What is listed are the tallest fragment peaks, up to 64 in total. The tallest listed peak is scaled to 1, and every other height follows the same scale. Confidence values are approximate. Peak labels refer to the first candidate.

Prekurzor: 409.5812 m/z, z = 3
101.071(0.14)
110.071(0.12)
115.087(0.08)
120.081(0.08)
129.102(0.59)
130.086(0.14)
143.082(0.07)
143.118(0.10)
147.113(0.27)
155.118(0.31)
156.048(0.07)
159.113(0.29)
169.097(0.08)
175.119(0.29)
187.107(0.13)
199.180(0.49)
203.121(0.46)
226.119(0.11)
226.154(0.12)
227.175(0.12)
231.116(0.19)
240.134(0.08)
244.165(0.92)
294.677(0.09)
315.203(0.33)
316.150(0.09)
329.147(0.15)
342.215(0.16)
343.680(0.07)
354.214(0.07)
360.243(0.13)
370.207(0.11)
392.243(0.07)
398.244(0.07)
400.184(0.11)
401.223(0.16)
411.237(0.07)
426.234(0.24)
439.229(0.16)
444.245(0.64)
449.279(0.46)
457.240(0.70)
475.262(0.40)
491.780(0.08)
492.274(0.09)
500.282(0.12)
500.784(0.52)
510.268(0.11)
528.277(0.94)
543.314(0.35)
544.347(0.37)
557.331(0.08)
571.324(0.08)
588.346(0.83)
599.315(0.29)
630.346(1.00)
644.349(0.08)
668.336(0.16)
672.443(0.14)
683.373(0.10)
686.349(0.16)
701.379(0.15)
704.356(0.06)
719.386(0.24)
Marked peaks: y(1) (147.11), y(5) (544.35), y(6) (672.44), y(8)^2 (449.28), y(9)^2 (500.78), y(10)^2 (557.33), b(2) (227.18), y(1)-H2O (129.10), y(1)-NH3 (130.09), y(7)-NH3^2 (392.24), y(9)-H2O^2 (491.78), y(9)-NH3^2 (492.27), a(2) (199.18), immonium Q (101.07)
Leading candidate: LICPQKPATKK
Assignment confidence: 99%
Other possibilities: none close
Modifications: none
Chemical formula: C55H99N15O14S
Theoretical neutral mass: 1225.7217 Da
Error: +0.1 ppm
Explained intensity: 23%
Protein match: beta-N-acetylhexosaminidase (Amuc_1032, B2UQX3)
Neutral mass: 1225.722 Da
Probable second peptide in the scan: KAAADAASVEAPK, charge 3, m/z 410.22; its peaks: y(2) (244.17), y(3) (315.20), b(4) (342.22), y(4) (444.25), b(5) (457.24), b(6) (528.28), y(5) (543.31), b(7) (599.32), y(6) (630.35), b(8) (686.35), y(7) (701.38)

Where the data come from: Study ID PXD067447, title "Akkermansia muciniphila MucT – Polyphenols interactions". The sample material stems from Akkermansia muciniphila ATCC BAA-835. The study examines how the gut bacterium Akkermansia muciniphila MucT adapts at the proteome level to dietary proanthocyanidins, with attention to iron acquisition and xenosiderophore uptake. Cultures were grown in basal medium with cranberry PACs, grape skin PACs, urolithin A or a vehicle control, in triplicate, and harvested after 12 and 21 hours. Recorded for this sample: strain: MucT (ATCC BAA-835); material: cells; medium: basal medium; treatment: vehicle control; time: 21 h. Proteins were digested with trypsin. Which instrument and fragmentation? Orbitrap Exploris 480 and HCD.